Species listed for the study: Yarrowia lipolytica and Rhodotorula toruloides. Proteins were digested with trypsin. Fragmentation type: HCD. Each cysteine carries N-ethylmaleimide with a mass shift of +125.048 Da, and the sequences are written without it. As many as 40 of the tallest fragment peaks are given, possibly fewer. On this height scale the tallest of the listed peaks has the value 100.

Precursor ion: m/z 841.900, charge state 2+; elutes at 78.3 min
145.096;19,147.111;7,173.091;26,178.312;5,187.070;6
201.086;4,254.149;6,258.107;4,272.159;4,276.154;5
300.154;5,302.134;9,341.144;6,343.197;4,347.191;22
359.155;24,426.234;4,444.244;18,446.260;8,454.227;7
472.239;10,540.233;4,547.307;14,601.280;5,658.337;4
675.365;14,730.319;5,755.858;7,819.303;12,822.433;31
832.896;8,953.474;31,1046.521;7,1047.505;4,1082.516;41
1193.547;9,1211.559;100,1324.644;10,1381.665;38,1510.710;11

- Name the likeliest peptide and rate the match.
  TAEGIEEMFQTVAEK 99%

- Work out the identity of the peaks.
  145.096 a2, 147.111 y1, 173.091 b2, 187.070 internal EG, 201.086 internal AE, 254.149 internal TVA-H2O, 258.107 internal AEG, 272.159 internal TVA, 276.154 y2, 300.154 internal EGI, 302.134 b3, 341.144 b4-H2O, 347.191 y3, 359.155 b4, 444.244 a5, 446.260 y4, 454.227 b5-H2O, 472.239 b5, 547.307 y5, 601.280 b6, 658.337 y6-NH3, 675.365 y6, 730.319 b7, 755.858 y13 2+, 822.433 y7, 832.896 precursor-H2O 2+, 953.474 y8, 1082.516 y9, 1193.547 y10-H2O, 1211.559 y10, 1324.644 y11, 1381.665 y12, 1510.710 y13

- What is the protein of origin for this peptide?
  RHTO0S19e03224g1_1 (RHTO0S_19e03224g, A0A061BH83, Rhodotorula toruloides), residues 162 to 176; number of other genes with the same peptide: 1.